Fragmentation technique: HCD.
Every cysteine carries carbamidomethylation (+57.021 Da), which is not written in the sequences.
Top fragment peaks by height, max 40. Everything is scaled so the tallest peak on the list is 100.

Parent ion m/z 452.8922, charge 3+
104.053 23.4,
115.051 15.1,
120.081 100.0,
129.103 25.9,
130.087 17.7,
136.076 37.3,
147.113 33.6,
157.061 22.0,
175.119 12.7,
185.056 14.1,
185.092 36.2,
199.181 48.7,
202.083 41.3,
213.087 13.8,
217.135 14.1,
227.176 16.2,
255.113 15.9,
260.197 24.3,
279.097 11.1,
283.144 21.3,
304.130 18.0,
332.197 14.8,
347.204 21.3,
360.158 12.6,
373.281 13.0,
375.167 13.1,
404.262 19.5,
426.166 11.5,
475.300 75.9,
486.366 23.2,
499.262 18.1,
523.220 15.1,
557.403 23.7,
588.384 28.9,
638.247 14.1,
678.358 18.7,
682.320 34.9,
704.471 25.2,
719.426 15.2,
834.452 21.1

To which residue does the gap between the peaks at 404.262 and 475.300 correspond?
Peak-to-peak difference 71.038; matches alanine (A), residue mass 71.037.

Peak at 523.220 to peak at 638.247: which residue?
The gap comes to 115.027. The residue that fits is aspartate (D), residue mass 115.027.

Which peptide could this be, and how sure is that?
DPFYDMLATRK
Match confidence: 99%
Other possibilities: none

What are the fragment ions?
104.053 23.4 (Imm-M),
115.051 15.1 (?),
120.081 100.0 (Imm-F),
129.103 25.9 (y1-H2O+),
130.087 17.7 (y1-NH3+),
136.076 37.3 (Imm-Y),
147.113 33.6 (y1+),
157.061 22.0 (?),
175.119 12.7 (?),
185.056 14.1 (?),
185.092 36.2 (a2+),
199.181 48.7 (?),
202.083 41.3 (?),
213.087 13.8 (b2+),
217.135 14.1 (?),
227.176 16.2 (?),
255.113 15.9 (?),
260.197 24.3 (?),
279.097 11.1 (int(YD)),
283.144 21.3 (?),
304.130 18.0 (?),
332.197 14.8 (?),
347.204 21.3 (?),
360.158 12.6 (b3+),
373.281 13.0 (?),
375.167 13.1 (?),
404.262 19.5 (y3+),
426.166 11.5 (int(FYD)),
475.300 75.9 (y4+),
486.366 23.2 (?),
499.262 18.1 (y8++),
523.220 15.1 (b4+),
557.403 23.7 (?),
588.384 28.9 (y5+),
638.247 14.1 (b5+),
678.358 18.7 (?),
682.320 34.9 (?),
704.471 25.2 (?),
719.426 15.2 (y6+),
834.452 21.1 (y7+)